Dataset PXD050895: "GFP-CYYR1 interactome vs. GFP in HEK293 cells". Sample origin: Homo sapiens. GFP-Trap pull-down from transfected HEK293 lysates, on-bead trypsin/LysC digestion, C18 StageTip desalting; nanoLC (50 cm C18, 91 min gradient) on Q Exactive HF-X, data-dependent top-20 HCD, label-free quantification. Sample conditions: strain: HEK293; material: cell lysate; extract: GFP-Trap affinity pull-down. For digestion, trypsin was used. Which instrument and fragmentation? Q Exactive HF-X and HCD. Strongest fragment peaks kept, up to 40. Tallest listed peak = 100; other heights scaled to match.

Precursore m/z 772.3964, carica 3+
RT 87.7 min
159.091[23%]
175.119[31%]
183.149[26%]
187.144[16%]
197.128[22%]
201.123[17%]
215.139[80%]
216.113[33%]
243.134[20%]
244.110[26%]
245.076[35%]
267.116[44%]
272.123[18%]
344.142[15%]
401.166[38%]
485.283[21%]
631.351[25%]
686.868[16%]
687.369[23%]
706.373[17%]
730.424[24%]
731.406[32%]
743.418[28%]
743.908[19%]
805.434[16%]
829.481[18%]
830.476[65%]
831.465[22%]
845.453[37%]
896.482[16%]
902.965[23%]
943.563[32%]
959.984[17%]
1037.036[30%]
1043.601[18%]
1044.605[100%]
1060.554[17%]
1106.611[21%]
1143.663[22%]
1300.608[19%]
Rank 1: EIGPNDGFLAQLCQLNDRLAK (90%)
PTMs: none; Chemical formula: C100H163N29O32S; Error: -2.8 ppm; Intensity explained: 29%; Bond coverage: 8 of 20; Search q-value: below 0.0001; Protein match: Dual specificity protein phosphatase 3 (DUSP3, P51452); Location: 159-179; Protein's organism: Homo sapiens; Neutral mass: 2314.167 Da; Residues whose order the peaks leave open: E1-I2, G3-P4, G7-F8, A10-L12, C13-Q14, L15-K21
Fragment annotation:
159.091[23%] [?]
175.119[31%] [?]
183.149[26%] [?]
187.144[16%] [?]
197.128[22%] [?]
201.123[17%] [y2-NH3]
215.139[80%] [a2]
216.113[33%] [?]
243.134[20%] [b2]
244.110[26%] [?]
245.076[35%] [?]
267.116[44%] [?]
272.123[18%] [?]
344.142[15%] [?]
401.166[38%] [?]
485.283[21%] [?]
631.351[25%] [?]
686.868[16%] [y12++]
687.369[23%] [y12++ iso1]
706.373[17%] [?]
730.424[24%] [?]
731.406[32%] [?]
743.418[28%] [y13++]
743.908[19%] [?]
805.434[16%] [?]
829.481[18%] [y7]
830.476[65%] [?]
831.465[22%] [?]
845.453[37%] [y15++]
896.482[16%] [?]
902.965[23%] [y16++]
943.563[32%] [?]
959.984[17%] [y17++]
1037.036[30%] [y19++]
1043.601[18%] [?]
1044.605[100%] [?]
1060.554[17%] [y9]
1106.611[21%] [?]
1143.663[22%] [?]
1300.608[19%] [?]